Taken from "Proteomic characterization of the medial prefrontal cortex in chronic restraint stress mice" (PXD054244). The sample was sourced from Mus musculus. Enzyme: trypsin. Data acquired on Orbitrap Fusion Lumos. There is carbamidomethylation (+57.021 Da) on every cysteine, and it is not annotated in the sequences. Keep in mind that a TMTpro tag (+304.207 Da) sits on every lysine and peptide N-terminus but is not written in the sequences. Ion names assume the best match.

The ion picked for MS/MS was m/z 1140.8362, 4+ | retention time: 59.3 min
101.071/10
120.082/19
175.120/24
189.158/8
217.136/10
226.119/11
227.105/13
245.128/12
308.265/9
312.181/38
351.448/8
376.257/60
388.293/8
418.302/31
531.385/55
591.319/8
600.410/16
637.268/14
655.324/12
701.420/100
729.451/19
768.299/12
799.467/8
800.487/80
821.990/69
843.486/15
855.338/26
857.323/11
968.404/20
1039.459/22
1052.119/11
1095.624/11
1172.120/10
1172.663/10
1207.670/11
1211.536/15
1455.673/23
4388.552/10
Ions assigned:
  701.420 b4
  800.487 b5
  821.990 b10++
  376.257 b1
  855.338 y7
  175.120 y1
  1455.673 y13
  1039.459 y9
  968.404 y8
  120.082 immonium F
  1211.536 y11
  637.268 y5
  227.105 PE internal
  768.299 y6
  245.128 PF internal
  1207.670 b17++
  217.136 PF-CO internal
  101.071 immonium Q
Peptide call: APLDVPESPKPFSQIQAVFAGSDDPFATALSMSEMDR, probability 90%
Mods: only the fixed ones | Mass error: +6.7 ppm | Matched intensity: 64% | Bond coverage: 13 of 36 | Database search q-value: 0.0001 | Precursor neutral mass: 4559.316 Da | Residues whose order the peaks leave open: P2-D4, P6-K10, P11-A17, V18-D24, P25-F26, A27-T28, S33-D36